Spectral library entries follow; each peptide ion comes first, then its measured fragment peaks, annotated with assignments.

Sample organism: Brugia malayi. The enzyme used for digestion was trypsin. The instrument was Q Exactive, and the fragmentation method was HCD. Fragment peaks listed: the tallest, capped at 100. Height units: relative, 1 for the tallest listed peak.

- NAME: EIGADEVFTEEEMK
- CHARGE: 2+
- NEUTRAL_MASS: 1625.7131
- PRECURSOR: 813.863
Product m/z;Height;ion
101.071;0.154;internal GA-CO
101.490;0.029;
102.055;0.178;a1+
104.053;0.054;imm M
110.071;0.036;
120.081;0.274;imm F
126.091;0.025;
129.066;0.444;internal GA
129.102;0.190;y1-H2O+
130.050;0.053;
130.086;0.161;y1-NH3+
136.075;0.071;
141.066;0.072;
147.076;0.027;
147.113;0.227;y1+
152.107;0.027;
155.118;0.026;
159.076;0.036;internal AD-CO
167.081;0.055;
170.117;0.172;
171.113;0.030;internal IG
172.108;0.035;
175.119;0.026;
176.107;0.034;
181.061;0.025;
183.113;0.061;
185.056;0.071;
185.092;0.043;
187.071;0.082;internal AD
195.076;0.050;
197.128;0.494;
199.071;0.052;
199.108;0.032;
201.123;0.047;internal EV-CO
203.103;0.070;internal TE-CO
213.087;0.092;internal TE-H2O
215.139;1.000;a2+
217.082;0.096;internal DE-CO
219.149;0.044;
221.128;0.044;internal FT-CO
225.123;0.429;b2-H2O+
229.118;0.051;internal EV
231.097;0.181;internal TE
231.112;0.118;internal FT-H2O
241.082;0.137;internal EE-H2O
243.134;0.130;b2+
244.092;0.368;internal GAD
245.076;0.459;internal DE
249.123;0.073;internal FT
254.150;0.098;
259.092;0.163;internal EE
278.153;0.212;y2+
282.144;0.235;b3-H2O+
284.123;0.025;
298.103;0.032;internal ADE-H2O
298.139;0.067;
300.155;0.065;b3+
316.114;0.047;internal ADE
325.187;0.132;
327.130;0.024;
342.129;0.053;internal TEE-H2O
344.145;0.116;internal DEV
345.141;0.029;
351.166;0.029;
352.113;0.032;
353.181;0.135;b4-H2O+
355.124;0.045;
357.175;0.032;internal IGAD
360.139;0.038;internal TEE
360.158;0.048;
370.124;0.039;internal EEE-H2O
373.135;0.117;internal GADE
388.133;0.048;internal EEE
389.185;0.132;y3-H2O+
407.195;0.084;y3+
422.203;0.031;
426.198;0.062;
450.198;0.031;
468.208;0.172;b5-H2O+
472.202;0.046;
489.179;0.043;internal TEEE
507.209;0.045;internal FTEE
518.227;0.063;y4-H2O+
536.238;0.157;y4+
579.239;0.039;
597.251;0.173;b6-H2O+
615.264;0.043;b6+
636.250;0.036;
650.312;0.034;
665.280;0.102;y5+
696.320;0.092;b7-H2O+
714.329;0.039;b7+
766.327;0.276;y6+
895.383;0.031;y7-H2O+
913.396;0.700;y7+
1012.465;0.265;y8+
1141.510;0.128;y9+
1256.533;0.217;y10+
1327.564;0.035;y11+
1384.591;0.256;y12+
END
Probability: 0.99

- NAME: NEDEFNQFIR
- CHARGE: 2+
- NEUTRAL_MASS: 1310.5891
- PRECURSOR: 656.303
Product m/z;Height;ion
101.071;0.228;imm Q
102.055;0.355;imm E
103.054;0.060;
110.071;0.154;
112.087;0.046;imm R-NH3
115.087;0.060;
116.071;0.066;
120.081;1.000;imm F
129.065;0.060;
129.102;0.123;
130.050;0.054;
130.065;0.048;
130.086;0.056;
132.076;0.055;
133.043;0.090;
136.039;0.054;
136.075;0.329;
139.050;0.054;
147.113;0.067;
153.065;0.049;
156.113;0.051;
157.061;0.151;
157.133;0.056;
158.092;0.096;y1-NH3+
165.054;0.042;
166.086;0.111;
167.082;0.048;
169.097;0.044;
171.076;0.118;
171.149;0.077;
173.128;0.056;
175.119;0.500;y1+
179.048;0.101;
181.060;0.195;
182.081;0.074;
184.107;0.052;
185.055;0.126;
185.092;0.078;
185.128;0.047;
193.096;0.044;
197.128;0.061;
198.087;0.071;
199.071;0.242;
199.107;0.045;
199.144;0.038;
201.123;0.048;
207.112;0.087;
209.055;0.106;
212.103;0.078;
213.086;0.044;
216.097;0.341;a2+
217.081;0.106;internal ED-CO
226.082;0.268;b2-H2O+
227.066;0.139;b2-NH3+
227.102;0.089;
230.113;0.036;
231.112;0.100;
233.164;0.224;internal FI-CO
239.102;0.050;
243.108;0.112;internal NQ
244.092;0.278;b2+
245.076;0.133;internal ED
249.123;0.045;
249.159;0.080;
255.061;0.042;
259.107;0.046;
261.159;0.099;internal FI
262.118;0.070;internal FN
271.175;0.058;y2-NH3+
276.101;0.208;
288.202;0.157;y2+
300.082;0.051;
303.177;0.040;
325.066;0.070;
328.129;0.048;
337.150;0.049;
342.092;0.048;b3-NH3+
359.119;0.101;b3+
359.171;0.047;
360.154;0.037;
373.150;0.077;
377.181;0.071;
389.216;0.051;internal QFI
390.177;0.089;internal FNQ
435.270;0.172;y3+
488.161;0.039;b4+
546.301;0.037;y4-NH3+
563.328;0.120;y4+
620.328;0.053;
638.334;0.039;
647.789;0.038;parent-NH3++
660.345;0.072;y5-NH3+
677.371;0.260;y5+
824.439;0.336;y6+
935.469;0.042;y7-H2O+
936.469;0.053;
953.481;0.197;y7+
1051.492;0.042;
1068.509;0.439;y8+
1207.532;0.105;
END
Probability: 0.99

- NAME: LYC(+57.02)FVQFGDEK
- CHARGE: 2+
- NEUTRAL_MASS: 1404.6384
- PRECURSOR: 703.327
Product m/z;Height;ion
101.071;0.042;imm Q
102.055;0.023;imm E
110.071;0.024;
116.016;0.028;
117.102;0.014;
119.049;0.040;
120.081;0.296;imm F
125.501;0.013;
127.050;0.026;
129.066;0.014;
129.102;0.155;y1-H2O+
130.086;0.064;y1-NH3+
133.043;0.259;imm C(cam)
136.075;1.000;imm Y
144.081;0.015;
147.112;0.085;y1+
157.097;0.020;
159.091;0.015;
161.037;0.015;
172.075;0.013;
173.055;0.023;internal GD
175.118;0.025;
177.102;0.014;internal FG-CO
181.097;0.089;
183.112;0.017;
185.164;0.013;
187.071;0.014;
187.143;0.015;
189.102;0.031;
201.123;0.028;
205.096;0.016;internal FG
209.055;0.017;
211.107;0.021;
217.081;0.017;internal DE-CO
217.097;0.025;
219.148;0.049;internal FV-CO
222.123;0.016;
228.134;0.050;internal VQ
230.128;0.035;
231.112;0.058;
233.092;0.014;
235.089;0.033;
240.134;0.054;
245.076;0.029;internal DE
247.143;0.025;internal FV
248.139;0.025;
249.159;0.482;a2+
258.123;0.021;
258.144;0.173;y2-H2O+
259.107;0.058;
263.084;0.051;
276.154;0.135;y2+
277.154;0.136;b2+
280.110;0.297;internal C(+57.02)F-CO
294.181;0.013;
302.098;0.014;internal GDE
307.074;0.022;
308.105;0.144;internal C(+57.02)F
315.144;0.016;
320.123;0.054;internal FGD
324.100;0.071;internal YC(+57.02)
335.098;0.016;
346.175;0.062;
375.201;0.031;internal FVQ
379.178;0.018;
380.159;0.026;
381.103;0.018;
385.150;0.029;
391.180;0.039;y3+
398.129;0.017;
407.174;0.099;internal C(+57.02)FV
430.169;0.041;
431.152;0.027;
437.184;0.119;b3+
448.203;0.112;y4+
449.164;0.019;internal FGDE
471.168;0.029;internal YC(+57.02)F
493.243;0.016;
533.282;0.022;
535.232;0.015;internal C(+57.02)FVQ
556.249;0.021;y9-H2O++
565.251;0.083;y9++
577.223;0.020;
584.251;0.013;b4+
595.270;0.193;y5+
646.782;0.035;y10++
655.326;0.013;a5+
670.338;0.018;
683.320;0.014;b5+
705.319;0.042;y6-H2O+
706.302;0.082;y6-NH3+
723.329;0.116;y6+
783.421;0.015;
822.396;0.188;y7+
854.344;0.013;
896.507;0.013;
969.465;0.218;y8+
1112.469;0.019;
1129.496;0.281;y9+
1292.548;0.015;y10+
END
Probability: 0.99

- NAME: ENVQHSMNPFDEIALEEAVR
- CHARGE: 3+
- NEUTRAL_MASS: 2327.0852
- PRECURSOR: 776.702
Product m/z;Height;ion
101.071;0.057;imm Q
102.055;0.220;a1+
104.053;0.068;imm M
110.071;0.497;imm H
112.087;0.067;imm R-NH3
115.086;0.145;
116.070;0.105;
120.081;0.597;imm F
129.102;0.182;
130.086;0.079;
133.042;0.052;
136.062;0.067;
136.075;0.424;
141.102;0.078;
142.097;0.058;
143.117;0.100;internal AV-CO
147.112;0.123;
155.081;0.084;
157.097;0.086;
157.133;0.156;internal IA-CO
158.092;0.125;y1-NH3+
167.081;0.076;
169.097;0.054;
171.112;0.088;internal AV
173.128;0.106;
175.118;0.460;y1+
181.060;0.100;
183.113;0.077;
183.148;0.082;
184.071;0.073;
185.092;0.101;
185.128;0.174;internal IA
197.128;0.103;
199.070;0.059;
201.086;0.075;internal EA
201.123;0.102;
212.066;0.100;
212.102;0.086;internal NP
213.086;0.065;
215.138;0.133;internal EI-CO
217.080;0.058;internal DE-CO
217.133;0.340;internal PF-CO
221.102;0.066;
225.097;0.082;internal HS
226.081;0.164;b2-H2O+
229.092;0.108;
241.081;0.071;internal EE-H2O
243.133;0.141;internal EI
244.092;0.158;b2+
245.076;0.174;internal DE
245.128;0.158;internal PF
249.097;0.073;
257.160;0.085;y2-NH3+
258.144;0.066;
259.092;0.057;internal EE
274.186;0.177;y2+
280.129;0.064;
285.117;0.086;
296.196;0.139;
297.154;0.093;
312.118;0.066;internal EEA-H2O
314.169;0.055;internal EIA
314.206;0.064;
325.150;0.092;b3-H2O+
330.128;0.109;internal EEA
332.161;0.060;
345.223;0.217;y3+
358.160;0.062;internal DEI
360.154;0.405;internal PFD
433.170;0.055;
445.246;0.079;
470.179;0.060;internal HSMN
474.266;0.335;y4+
489.197;0.157;internal PFDE
519.225;0.117;b9++
585.296;0.058;y5-H2O+
603.308;0.479;y5+
650.274;0.078;b11++
662.639;0.053;
677.294;0.079;b6-H2O+
705.788;0.059;b12-H2O++
714.795;0.196;b12++
716.391;0.565;y6+
724.370;0.076;
771.835;0.060;
787.428;1.000;y7+
807.351;0.052;
808.335;0.065;b7-H2O+
900.515;0.270;y8+
901.949;0.060;
922.379;0.226;b8-H2O+
940.391;0.336;b8+
993.486;0.155;
994.490;0.226;
1008.542;0.073;
1009.539;0.107;
1019.536;0.066;
1029.550;0.110;y9+
1144.581;0.211;y10+
1428.573;0.076;b12+
END
Probability: 0.99

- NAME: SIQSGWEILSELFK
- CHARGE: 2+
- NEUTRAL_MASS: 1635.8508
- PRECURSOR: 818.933
Product m/z;Height;ion
101.071;0.478;imm Q
102.055;0.111;imm E
110.071;0.239;
111.055;0.041;
120.081;0.425;imm F
126.055;0.061;
127.087;0.047;
128.107;0.084;
129.065;0.060;
129.102;0.201;y1-H2O+
130.065;0.138;
130.086;0.147;y1-NH3+
136.075;0.365;
141.065;0.047;
141.101;0.053;
143.118;0.076;
147.112;0.189;y1+
155.081;0.048;
155.117;0.056;
159.091;0.558;imm W
167.081;0.051;
169.097;0.069;
169.133;0.048;
170.059;0.058;
170.091;0.043;
171.076;0.116;
171.112;0.052;
173.128;1.000;a2+
175.118;0.077;
181.060;0.059;
183.112;0.133;b2-H2O+
183.149;0.057;
185.128;0.070;
185.164;0.044;
187.086;0.083;
187.107;0.081;
187.143;0.457;
189.086;0.061;internal SE-CO
197.128;0.106;
198.087;0.135;internal QS-H2O
199.071;0.108;internal SE-H2O
199.107;0.053;
201.122;0.316;b2+
203.102;0.040;
211.143;0.050;
213.086;0.079;
215.139;0.172;internal EI-CO
216.098;0.141;internal QS
216.112;0.044;internal GW-CO
217.081;0.131;internal SE
221.103;0.049;
227.102;0.050;
227.175;0.043;internal IL
229.118;0.106;
238.118;0.045;
240.097;0.046;
242.149;0.081;internal IQ
243.133;0.151;internal EI
244.107;0.116;internal GW
249.123;0.045;
279.133;0.055;
284.161;0.044;
294.180;0.197;y2+
312.154;0.100;b3-NH3+
316.128;0.052;internal WE
319.428;0.048;
329.180;0.136;b3+
330.164;0.125;internal LSE
331.138;0.055;internal SGW
373.149;0.064;internal GWE
401.201;0.048;
405.653;0.045;
407.264;0.100;y3+
414.176;0.150;
442.171;0.132;
443.248;0.074;internal EILS
447.221;0.041;
460.181;0.083;internal SGWE
536.303;0.081;y4+
570.229;0.048;
571.212;0.063;
623.336;0.228;y5+
659.312;0.058;b6+
709.863;0.096;y12-H2O++
710.367;0.122;y12-NH3++
718.871;0.059;y12++
719.374;0.098;y12++ iso1
736.421;0.155;y6+
771.330;0.046;b7-NH3+
809.930;0.048;parent-H2O++
849.509;0.180;y7+
857.383;0.053;
978.546;0.151;y8+
1068.026;0.045;
1070.549;0.045;
1164.618;0.077;y9+
1221.642;0.149;y10+
1308.672;0.172;y11+
1379.390;0.053;
1589.276;0.045;
END
Probability: 0.99

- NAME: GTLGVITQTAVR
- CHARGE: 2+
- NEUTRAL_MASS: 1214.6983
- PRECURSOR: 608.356
Product m/z;Height;ion
101.071;0.105;imm Q
102.055;0.100;
110.071;0.080;
113.071;0.072;
115.086;0.051;
116.070;0.050;
119.081;0.059;
120.081;0.149;
129.065;0.033;
129.102;0.171;internal GV-CO
130.086;0.031;
131.081;0.107;a2+
136.075;0.122;
141.065;0.139;b2-H2O+
142.097;0.030;
142.122;0.034;
143.117;0.079;internal LG-CO
147.113;0.049;
155.081;0.044;internal TA-H2O
157.097;0.079;internal GV
158.092;0.128;y1-NH3+
159.076;0.139;b2+
159.091;0.034;
166.086;0.068;
167.092;0.029;
169.133;0.037;
171.112;0.127;internal LG
173.091;0.074;internal TA
175.118;0.339;y1+
183.148;0.030;
185.091;0.034;
185.128;0.075;
185.164;0.058;internal VI-CO
187.143;0.111;internal TL-CO
195.076;0.051;
195.112;0.089;
197.128;0.165;internal TL-H2O
197.164;0.059;
198.087;0.034;
201.087;0.044;
212.102;0.094;internal TQ-H2O
213.086;0.059;
213.123;0.059;
213.158;0.029;internal VI
215.138;0.193;internal TL
216.097;0.048;
225.123;0.072;
225.159;0.086;
226.154;0.089;
227.138;0.058;
228.133;0.040;
230.113;0.172;internal TQ
240.097;0.035;
240.133;0.042;
243.133;0.050;
254.149;0.249;b3-H2O+
257.160;0.097;y2-NH3+
258.144;0.031;
266.148;0.032;
268.128;0.066;
270.180;0.108;internal LGV
272.159;0.074;b3+
274.186;0.062;y2+
283.175;0.042;
285.133;0.034;
287.134;0.036;
297.154;0.073;
301.186;0.049;a4+
308.196;0.071;
311.170;0.123;b4-H2O+
313.149;0.081;internal TQT-H2O
326.206;0.036;
328.196;0.034;y3-NH3+
329.180;0.152;b4+
331.160;0.055;internal TQT
341.144;0.036;
345.223;0.074;y3+
354.164;0.041;
372.175;0.033;
382.244;0.094;
384.186;0.052;
400.254;0.119;a5+
402.196;0.032;internal TQTA
410.238;0.185;b5-H2O+
428.248;0.096;b5+
429.244;0.050;y4-NH3+
446.270;0.140;y4+
523.323;0.059;b6-H2O+
529.324;0.037;y10++
556.317;0.033;y5-H2O+
557.301;0.041;y5-NH3+
574.328;0.173;y5+
631.349;0.047;
675.376;0.739;y6+
744.430;0.032;
770.451;0.052;
788.459;1.000;y7+
887.527;0.190;y8+
944.549;0.466;y9+
1057.636;0.041;y10+
END
Probability: 0.99